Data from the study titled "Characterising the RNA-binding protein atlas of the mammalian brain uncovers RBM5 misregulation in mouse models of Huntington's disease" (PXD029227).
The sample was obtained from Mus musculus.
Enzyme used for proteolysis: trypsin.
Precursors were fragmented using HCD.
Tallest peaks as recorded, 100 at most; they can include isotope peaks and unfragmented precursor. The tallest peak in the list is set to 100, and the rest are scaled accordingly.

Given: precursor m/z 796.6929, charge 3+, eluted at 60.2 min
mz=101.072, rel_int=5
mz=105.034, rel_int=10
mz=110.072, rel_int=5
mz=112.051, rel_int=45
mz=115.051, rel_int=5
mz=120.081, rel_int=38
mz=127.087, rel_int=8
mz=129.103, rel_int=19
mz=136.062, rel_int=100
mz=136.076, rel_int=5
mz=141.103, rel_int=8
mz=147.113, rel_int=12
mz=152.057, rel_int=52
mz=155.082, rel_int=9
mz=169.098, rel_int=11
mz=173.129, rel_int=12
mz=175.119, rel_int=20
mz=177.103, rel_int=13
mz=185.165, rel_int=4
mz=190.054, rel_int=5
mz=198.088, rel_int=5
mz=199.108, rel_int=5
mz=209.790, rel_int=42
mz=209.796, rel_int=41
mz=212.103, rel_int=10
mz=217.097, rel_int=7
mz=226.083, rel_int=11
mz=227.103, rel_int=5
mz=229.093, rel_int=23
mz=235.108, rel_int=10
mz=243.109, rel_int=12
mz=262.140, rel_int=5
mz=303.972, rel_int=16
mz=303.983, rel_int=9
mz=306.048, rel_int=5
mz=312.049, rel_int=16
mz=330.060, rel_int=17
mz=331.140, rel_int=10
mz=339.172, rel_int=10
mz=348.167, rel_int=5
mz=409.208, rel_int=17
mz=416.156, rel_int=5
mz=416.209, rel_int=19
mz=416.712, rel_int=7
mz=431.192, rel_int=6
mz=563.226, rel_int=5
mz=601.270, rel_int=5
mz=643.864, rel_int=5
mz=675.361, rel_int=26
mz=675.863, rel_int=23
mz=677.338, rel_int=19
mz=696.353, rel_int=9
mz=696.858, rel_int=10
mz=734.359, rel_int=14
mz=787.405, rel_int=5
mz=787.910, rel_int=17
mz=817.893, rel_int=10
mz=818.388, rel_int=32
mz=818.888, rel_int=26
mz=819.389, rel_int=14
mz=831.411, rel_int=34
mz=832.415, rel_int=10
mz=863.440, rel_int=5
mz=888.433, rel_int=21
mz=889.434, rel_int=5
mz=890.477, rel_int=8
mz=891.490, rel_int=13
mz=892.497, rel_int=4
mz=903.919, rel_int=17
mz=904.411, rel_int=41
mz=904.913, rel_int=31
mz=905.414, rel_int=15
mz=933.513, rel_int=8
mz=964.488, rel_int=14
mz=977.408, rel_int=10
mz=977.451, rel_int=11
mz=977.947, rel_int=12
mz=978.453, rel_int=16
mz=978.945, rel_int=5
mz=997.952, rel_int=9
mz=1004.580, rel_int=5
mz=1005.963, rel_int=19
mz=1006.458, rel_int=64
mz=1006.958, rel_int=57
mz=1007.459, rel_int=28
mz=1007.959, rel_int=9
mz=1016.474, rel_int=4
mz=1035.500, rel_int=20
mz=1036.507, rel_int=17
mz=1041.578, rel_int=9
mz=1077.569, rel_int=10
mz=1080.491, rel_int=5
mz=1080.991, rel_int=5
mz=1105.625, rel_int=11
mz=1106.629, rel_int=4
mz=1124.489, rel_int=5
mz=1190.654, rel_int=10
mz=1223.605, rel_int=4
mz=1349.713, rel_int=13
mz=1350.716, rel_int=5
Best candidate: unknown
Precursor neutral mass: 2387.057 Da